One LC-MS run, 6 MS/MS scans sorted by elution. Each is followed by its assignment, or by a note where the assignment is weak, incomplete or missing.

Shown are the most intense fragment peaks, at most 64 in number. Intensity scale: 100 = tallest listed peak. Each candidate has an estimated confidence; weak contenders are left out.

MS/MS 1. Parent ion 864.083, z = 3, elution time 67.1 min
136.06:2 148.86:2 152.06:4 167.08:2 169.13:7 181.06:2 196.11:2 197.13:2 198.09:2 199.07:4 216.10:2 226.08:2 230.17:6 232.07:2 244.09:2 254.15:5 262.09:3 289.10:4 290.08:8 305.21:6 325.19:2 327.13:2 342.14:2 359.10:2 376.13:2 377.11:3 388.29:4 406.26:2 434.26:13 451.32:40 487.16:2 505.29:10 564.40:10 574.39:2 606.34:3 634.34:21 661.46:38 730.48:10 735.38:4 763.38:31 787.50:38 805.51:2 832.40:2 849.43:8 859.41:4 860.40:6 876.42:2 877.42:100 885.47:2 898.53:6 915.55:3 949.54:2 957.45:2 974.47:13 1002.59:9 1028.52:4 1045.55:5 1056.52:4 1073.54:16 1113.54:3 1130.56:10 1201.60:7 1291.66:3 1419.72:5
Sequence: [+304.2071]-EAEENPVGAC[+57.0215]ESQGS[+79.9663]PLK[+304.2071] (99%)
Annotation: internal-PV-CO = 169.13, internal-PV = 197.13, internal-SQ-H2O = 198.09, internal-SQ = 216.10, internal-EN-H2O = 226.08, internal-AC[+57.0215] = 232.07, internal-EN = 244.09, internal-PVG = 254.15, internal-C[+57.0215]E-CO = 262.09, internal-GAC[+57.0215] = 289.10, internal-C[+57.0215]E = 290.08, whole tag = 305.21, internal-PVGA = 325.19, internal-C[+57.0215]ES-H2O = 359.10, internal-C[+57.0215]ES = 377.11, a1 = 406.26, b1 = 434.26, y1 = 451.32, b2 = 505.29, y2 = 564.40, a3 = 606.34, b3 = 634.34, y3 = 661.46, y4-H3PO4 = 730.48, a4 = 735.38, b4 = 763.38, y5-H3PO4 = 787.50, a5 = 849.43, b5-H2O = 859.41, b5-NH3 = 860.40, b5 = 877.42, y5 = 885.47, y6-H3PO4 = 915.55, b6-NH3 = 957.45, b6 = 974.47, y7-H3PO4 = 1002.59, a7 = 1045.55, b7-NH3 = 1056.52, b7 = 1073.54, b8-NH3 = 1113.54, b8 = 1130.56, b9 = 1201.60, y9-H3PO4 = 1291.66, y11-H3PO4 = 1419.72

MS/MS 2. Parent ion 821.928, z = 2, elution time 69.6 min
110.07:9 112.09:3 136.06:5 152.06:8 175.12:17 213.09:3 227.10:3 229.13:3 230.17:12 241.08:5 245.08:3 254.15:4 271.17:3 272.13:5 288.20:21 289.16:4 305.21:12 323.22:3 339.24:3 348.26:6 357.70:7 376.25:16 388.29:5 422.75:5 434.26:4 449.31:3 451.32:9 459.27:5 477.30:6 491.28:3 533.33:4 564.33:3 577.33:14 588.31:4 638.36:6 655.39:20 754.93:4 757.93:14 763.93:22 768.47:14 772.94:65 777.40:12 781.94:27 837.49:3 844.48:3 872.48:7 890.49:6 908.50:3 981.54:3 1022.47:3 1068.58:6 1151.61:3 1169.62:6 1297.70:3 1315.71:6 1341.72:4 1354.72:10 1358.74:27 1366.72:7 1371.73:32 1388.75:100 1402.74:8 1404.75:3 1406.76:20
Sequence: [+304.2071]-ATSGSS[+79.9663]LPVGINR (85%) or [+304.2071]-ATSGS[+79.9663]SLPVGINR (15%)
Annotation (best match): imm R-NH3 = 112.09, y1 = 175.12, internal-PVG = 254.15, y2-NH3 = 272.13, y2 = 289.16, whole tag = 305.21, a1 = 348.26, b1 = 376.25, a2 = 449.31, y4 = 459.27, b2 = 477.30, y10-H3PO4(2+) = 491.28, b3 = 564.33, y6-NH3 = 638.36, y6 = 655.39, y7 = 768.47, p-H3PO4(2+) = 772.94, b6-H3PO4 = 777.40, y8-H3PO4 = 837.49, b7-H3PO4 = 890.49, y10-H3PO4 = 981.54, y11-H3PO4 = 1068.58, y12-H3PO4 = 1169.62

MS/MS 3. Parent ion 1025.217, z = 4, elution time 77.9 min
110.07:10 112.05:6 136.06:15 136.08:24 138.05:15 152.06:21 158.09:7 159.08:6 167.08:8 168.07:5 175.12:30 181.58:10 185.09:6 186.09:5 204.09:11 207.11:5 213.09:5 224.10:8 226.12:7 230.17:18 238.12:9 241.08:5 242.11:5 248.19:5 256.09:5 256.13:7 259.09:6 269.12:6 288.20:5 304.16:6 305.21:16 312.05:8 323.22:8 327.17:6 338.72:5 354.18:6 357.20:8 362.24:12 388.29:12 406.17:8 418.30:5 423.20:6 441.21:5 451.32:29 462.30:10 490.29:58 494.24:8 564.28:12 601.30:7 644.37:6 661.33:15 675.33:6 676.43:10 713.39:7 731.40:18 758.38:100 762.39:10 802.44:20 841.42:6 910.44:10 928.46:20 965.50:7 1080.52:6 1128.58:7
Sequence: [+304.2071]-GQPGSAYDGTGQPSAAYLSM[+15.9949]SQGAVANANST[+79.9663]PPPYER (80%) or [+304.2071]-GQPGSAYDGTGQPSAAYLSM[+15.9949]SQGAVANANS[+79.9663]TPPPYER (5%) or other (15%)
Annotation (best match): imm Y = 136.08, y1-NH3 = 158.09, internal-SA = 159.08, internal-PS-H2O = 167.08, y1 = 175.12, internal-PS = 185.09, internal-GQ = 186.09, internal-PGS-H2O = 224.10, internal-QP = 226.12, internal-PSA-H2O = 238.12, internal-PGS = 242.11, internal-PSA = 256.13, y2 = 304.16, whole tag = 305.21, internal-PSAA = 327.17, b1 = 362.24, a2 = 462.30, b2 = 490.29, y4 = 564.28, b4 = 644.37, y5 = 661.33, b5-H2O = 713.39, b5 = 731.40, y6 = 758.38, b6 = 802.44, y7-H3PO4 = 841.42, b7 = 965.50, b8 = 1080.52

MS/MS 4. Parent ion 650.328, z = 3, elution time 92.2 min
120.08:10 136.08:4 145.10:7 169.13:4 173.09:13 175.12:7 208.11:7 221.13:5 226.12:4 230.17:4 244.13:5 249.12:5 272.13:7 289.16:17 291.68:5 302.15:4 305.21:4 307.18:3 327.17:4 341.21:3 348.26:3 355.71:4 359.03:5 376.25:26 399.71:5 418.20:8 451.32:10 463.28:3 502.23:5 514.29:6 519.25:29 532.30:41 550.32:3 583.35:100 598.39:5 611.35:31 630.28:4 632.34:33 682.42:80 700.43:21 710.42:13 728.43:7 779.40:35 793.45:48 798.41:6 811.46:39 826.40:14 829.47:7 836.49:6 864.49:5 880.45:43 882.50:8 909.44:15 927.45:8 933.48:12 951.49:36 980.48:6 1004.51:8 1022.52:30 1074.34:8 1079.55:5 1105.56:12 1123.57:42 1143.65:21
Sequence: [+304.2071]-ASS[+79.9663]PVTAATFITENR (98%)
Annotation: imm F = 120.08, internal-TA-CO = 145.10, internal-TA = 173.09, y1 = 175.12, internal-TF-CO = 221.13, internal-TAA-H2O = 226.12, internal-TAA = 244.13, internal-TF = 249.12, y2-NH3 = 272.13, y2 = 289.16, whole tag = 305.21, a1 = 348.26, b1 = 376.25, y3 = 418.20, b2 = 463.28, y4-NH3 = 502.23, y4 = 519.25, b3-H3PO4 = 532.30, b3 = 630.28, y5 = 632.34, b5-H3PO4 = 728.43, y6 = 779.40, a5 = 798.41, b5 = 826.40, b6-H3PO4 = 829.47, y7 = 880.45, b6-H2O = 909.44, b6 = 927.45, y8-H2O = 933.48, y8 = 951.49, b7-H2O = 980.48, y9-H2O = 1004.51, y9 = 1022.52, y10-H2O = 1105.56, y10 = 1123.57

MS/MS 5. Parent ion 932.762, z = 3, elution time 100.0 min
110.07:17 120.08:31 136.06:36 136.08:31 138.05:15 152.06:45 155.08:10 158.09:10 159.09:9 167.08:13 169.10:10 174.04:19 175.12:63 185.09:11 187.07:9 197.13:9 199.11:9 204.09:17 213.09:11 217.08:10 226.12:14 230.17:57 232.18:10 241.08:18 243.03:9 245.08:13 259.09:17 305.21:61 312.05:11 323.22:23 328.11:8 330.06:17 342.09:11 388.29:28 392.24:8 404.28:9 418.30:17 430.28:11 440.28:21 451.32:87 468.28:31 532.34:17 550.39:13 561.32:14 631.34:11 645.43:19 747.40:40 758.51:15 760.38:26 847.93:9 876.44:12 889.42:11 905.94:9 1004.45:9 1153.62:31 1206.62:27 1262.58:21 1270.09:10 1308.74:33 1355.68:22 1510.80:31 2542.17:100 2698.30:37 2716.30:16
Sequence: [+304.2071]-YYEEDS[+79.9663]DSDK[+304.2071]EWMAALR (98%)
Annotation: imm Y = 136.08, y1-NH3 = 158.09, imm W = 159.09, y1 = 175.12, whole tag = 305.21, y4 = 430.28, a1 = 440.28, b1 = 468.28, y5 = 561.32, b2 = 631.34, y6 = 747.40, b3 = 760.38, y12-H3PO4(2+) = 847.93, y7 = 876.44, b4 = 889.42, b5 = 1004.45, y8 = 1308.74, y10 = 1510.80

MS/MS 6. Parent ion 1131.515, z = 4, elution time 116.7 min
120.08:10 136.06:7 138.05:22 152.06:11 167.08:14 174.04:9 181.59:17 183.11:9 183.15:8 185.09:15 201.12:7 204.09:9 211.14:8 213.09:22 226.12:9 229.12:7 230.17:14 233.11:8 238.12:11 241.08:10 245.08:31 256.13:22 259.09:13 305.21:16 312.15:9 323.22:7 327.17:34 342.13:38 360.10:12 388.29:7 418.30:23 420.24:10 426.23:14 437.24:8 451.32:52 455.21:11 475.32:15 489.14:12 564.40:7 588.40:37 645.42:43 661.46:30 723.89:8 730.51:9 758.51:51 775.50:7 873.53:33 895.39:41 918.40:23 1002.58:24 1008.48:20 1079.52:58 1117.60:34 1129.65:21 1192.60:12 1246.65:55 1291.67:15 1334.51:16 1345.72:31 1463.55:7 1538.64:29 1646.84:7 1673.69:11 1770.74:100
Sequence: [+304.2071]-LGLGIDEDEVTAEEPSAAVPDEIPPLEGDEDAS[+79.9663]RMEEVD (90%)
Annotation: internal-PS-H2O = 167.08, internal-VT-H2O = 183.11, internal-IP-CO = 183.15, internal-PS = 185.09, internal-VT = 201.12, internal-IP = 211.14, internal-PD = 213.09, internal-ID = 229.12, y2 = 233.11, internal-PSA-H2O = 238.12, internal-EE-H2O = 241.08, internal-DE = 245.08, internal-PSA = 256.13, internal-EE = 259.09, whole tag = 305.21, internal-PSAA = 327.17, internal-PDE = 342.13, internal-DED = 360.10, b1 = 418.30, internal-PSAAV = 426.23, internal-EIPP = 437.24, internal-PDEI = 455.21, b2 = 475.32, internal-DEDE = 489.14, b3 = 588.40, b4 = 645.42, a5 = 730.51, b5 = 758.51, b6 = 873.53, y8-H3PO4 = 918.40, b7 = 1002.58, b8 = 1117.60, b9 = 1246.65, y12-H3PO4 = 1334.51, b10 = 1345.72, y13-H3PO4 = 1463.55, b13 = 1646.84, y15-H3PO4 = 1673.69, y16-H3PO4 = 1770.74

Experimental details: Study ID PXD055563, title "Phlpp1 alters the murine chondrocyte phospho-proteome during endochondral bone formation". The sample analysed here came from Mus musculus. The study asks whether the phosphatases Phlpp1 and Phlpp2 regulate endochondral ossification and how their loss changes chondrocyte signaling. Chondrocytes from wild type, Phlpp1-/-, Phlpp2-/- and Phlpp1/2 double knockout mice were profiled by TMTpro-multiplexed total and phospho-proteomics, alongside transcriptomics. The sample: material: chondrocytes; extract: phosphopeptide enriched (Fe-NTA); fraction: 07. Proteolysis was carried out with trypsin. Which instrument? Orbitrap Fusion Lumos.